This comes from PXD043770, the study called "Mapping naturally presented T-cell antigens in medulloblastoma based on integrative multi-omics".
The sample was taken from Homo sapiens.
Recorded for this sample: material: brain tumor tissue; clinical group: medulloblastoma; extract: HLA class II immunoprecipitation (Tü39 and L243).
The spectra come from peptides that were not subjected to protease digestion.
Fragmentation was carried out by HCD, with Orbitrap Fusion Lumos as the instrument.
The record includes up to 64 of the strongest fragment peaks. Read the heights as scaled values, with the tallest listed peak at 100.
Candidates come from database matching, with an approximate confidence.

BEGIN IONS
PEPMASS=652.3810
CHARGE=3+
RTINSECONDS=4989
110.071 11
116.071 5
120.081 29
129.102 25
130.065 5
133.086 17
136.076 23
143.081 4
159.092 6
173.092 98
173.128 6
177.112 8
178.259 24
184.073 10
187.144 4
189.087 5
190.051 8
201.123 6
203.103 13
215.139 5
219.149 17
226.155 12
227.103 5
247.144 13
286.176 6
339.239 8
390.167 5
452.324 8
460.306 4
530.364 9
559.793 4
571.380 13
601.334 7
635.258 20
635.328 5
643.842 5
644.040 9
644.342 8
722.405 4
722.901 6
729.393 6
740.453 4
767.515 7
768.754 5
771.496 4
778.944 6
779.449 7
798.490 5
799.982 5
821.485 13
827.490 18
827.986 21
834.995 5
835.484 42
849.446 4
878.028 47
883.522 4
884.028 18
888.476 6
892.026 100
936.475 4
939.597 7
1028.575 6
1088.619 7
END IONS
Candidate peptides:
* STITSREIQTAVRLLLPG [confident]
Modifications: none | Elemental formula: C85H151N25O27 | Cleavages seen: 10 of 17
Marked peaks:
mz,ion
173.092,y2
189.087,b2
286.176,y3
644.342,b12++
722.405,b13++
722.901,b13++ 13C
767.515,y7
778.944,b14++
779.449,b14++ 13C
827.490,y15++
827.986,y15++ 13C
835.484,b15++
883.522,b16-NH3++
884.028,y16++
888.476,b8
892.026,b16++
939.597,y9